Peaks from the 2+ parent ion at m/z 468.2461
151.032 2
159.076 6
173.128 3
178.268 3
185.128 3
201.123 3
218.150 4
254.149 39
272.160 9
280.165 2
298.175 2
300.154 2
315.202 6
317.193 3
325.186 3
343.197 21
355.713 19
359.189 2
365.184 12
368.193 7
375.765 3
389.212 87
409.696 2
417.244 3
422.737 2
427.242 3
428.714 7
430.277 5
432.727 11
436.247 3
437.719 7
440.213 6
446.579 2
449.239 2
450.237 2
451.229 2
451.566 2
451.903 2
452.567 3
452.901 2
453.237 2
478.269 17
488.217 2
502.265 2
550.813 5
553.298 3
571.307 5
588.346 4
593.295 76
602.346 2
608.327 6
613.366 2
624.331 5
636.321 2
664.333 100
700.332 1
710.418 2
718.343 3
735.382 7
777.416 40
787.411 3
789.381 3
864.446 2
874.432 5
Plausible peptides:
- ASLADIM(ox)AK (very high)
Molecular formula: C39H70N10O14S
Precursor mass error: -1.8 ppm
Explained intensity: 77%
Backbone bonds with an ion: 8 of 8
From protein: Large ribosomal subunit protein eL24 (RPL24, P83731)
Position in protein: 85-93
Protein's organism: Homo sapiens
Peak assignments: 159.076 is b2, 185.128 is int. LA, 201.123 is y2-NH3, 218.150 is y2, 254.149 is b3-H2O, 272.160 is b3, 300.154 is int. LAD, 315.202 is a4, 325.186 is b4-H2O, 343.197 is b4, 365.184 is y3, 389.212 is y7²⁺, 432.727 is y8²⁺, 436.247 is precursor-CH4SO²⁺, 440.213 is b5-H2O, 478.269 is y4, 553.298 is b6-H2O, 571.307 is b6, 593.295 is y5, 664.333 is y6, 700.332 is b7-H2O, 718.343 is b7, 777.416 is y7, 789.381 is b8, 864.446 is y8

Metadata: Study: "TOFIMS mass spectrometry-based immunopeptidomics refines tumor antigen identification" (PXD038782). Biological source: Homo sapiens. Sample conditions: extract: HLA ligand immunoaffinity purification; method: Orbitrap Fusion Lumos DDA. No protease was used to prepare these peptides. Fragmentation mode: CID.